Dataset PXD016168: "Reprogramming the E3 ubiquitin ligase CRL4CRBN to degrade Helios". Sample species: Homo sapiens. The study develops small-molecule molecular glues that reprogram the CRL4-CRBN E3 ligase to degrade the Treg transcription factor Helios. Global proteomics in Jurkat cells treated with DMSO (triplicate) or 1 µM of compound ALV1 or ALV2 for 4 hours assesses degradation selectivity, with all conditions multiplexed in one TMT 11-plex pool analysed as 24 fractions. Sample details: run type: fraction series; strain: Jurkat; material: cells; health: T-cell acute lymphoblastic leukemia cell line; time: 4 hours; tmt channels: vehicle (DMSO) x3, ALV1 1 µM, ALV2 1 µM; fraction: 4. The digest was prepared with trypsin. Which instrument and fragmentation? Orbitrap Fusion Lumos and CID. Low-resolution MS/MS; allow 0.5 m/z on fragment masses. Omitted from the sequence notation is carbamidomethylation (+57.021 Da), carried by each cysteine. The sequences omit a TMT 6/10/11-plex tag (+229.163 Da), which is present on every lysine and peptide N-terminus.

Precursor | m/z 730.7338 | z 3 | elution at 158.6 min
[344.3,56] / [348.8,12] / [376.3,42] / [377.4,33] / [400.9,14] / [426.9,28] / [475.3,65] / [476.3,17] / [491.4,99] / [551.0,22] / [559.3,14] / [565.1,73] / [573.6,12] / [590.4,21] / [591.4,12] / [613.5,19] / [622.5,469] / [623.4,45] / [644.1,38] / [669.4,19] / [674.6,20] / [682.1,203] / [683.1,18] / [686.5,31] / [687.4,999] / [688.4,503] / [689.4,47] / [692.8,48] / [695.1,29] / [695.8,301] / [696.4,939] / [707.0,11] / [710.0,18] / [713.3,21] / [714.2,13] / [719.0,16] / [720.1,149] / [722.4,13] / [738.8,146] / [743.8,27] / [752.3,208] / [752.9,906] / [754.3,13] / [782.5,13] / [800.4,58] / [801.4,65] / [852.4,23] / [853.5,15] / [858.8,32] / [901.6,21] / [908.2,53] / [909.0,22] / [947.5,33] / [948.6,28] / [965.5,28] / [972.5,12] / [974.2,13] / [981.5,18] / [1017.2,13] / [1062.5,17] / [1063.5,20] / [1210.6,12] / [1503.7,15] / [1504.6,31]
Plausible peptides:
* ETVHGVEFDFIPDVK: 99%
Modifications: only the fixed ones
Theoretical neutral mass: 2189.1774 Da
Intensity explained: 76%
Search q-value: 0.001
Order taken from the database: E1-V3, G5-V6
Peak identities:
687.4 → y4
696.4 → b4
752.9 → b11++
688.4 → y4 M+1
622.5 → b9++
695.8 → b10++
738.8 → y11-H2O++
491.4 → b7++
565.1 → b8++
475.3 → y2
800.4 → y5
344.3 → y4++
376.3 → y1
947.5 → y6
426.9 → b6++
852.4 → b6
590.4 → y3
981.5 → b7
476.3 → y2 M+1
853.5 → b6 M+1
559.3 → b3